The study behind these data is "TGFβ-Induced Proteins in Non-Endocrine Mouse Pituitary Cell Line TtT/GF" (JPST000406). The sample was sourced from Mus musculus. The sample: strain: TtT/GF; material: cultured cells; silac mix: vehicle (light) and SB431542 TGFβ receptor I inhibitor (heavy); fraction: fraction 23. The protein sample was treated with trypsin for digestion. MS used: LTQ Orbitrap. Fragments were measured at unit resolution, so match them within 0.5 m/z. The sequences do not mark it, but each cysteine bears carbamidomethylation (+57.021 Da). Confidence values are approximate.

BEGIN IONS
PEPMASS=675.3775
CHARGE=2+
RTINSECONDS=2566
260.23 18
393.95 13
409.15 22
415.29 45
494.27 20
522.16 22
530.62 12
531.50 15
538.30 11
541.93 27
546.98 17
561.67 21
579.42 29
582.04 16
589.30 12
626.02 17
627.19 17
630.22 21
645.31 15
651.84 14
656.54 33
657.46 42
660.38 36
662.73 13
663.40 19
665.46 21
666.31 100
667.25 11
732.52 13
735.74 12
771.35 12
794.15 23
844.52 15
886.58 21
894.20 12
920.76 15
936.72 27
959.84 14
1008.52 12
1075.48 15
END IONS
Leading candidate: TAAAVAAQSGILDR[Label:13C(6)] 99%
Formula: C50[13C]6H98N18O20
Theoretical neutral mass: 1348.7406 Da
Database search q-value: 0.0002
Species: Mus musculus
Measured neutral mass: 1348.740 Da
Ions assigned: {"y3": 409.15, "y4": 522.16, "b7-H2O": 538.30, "y5": 579.42, "y12++": 589.30, "b9": 771.35, "y7": 794.15}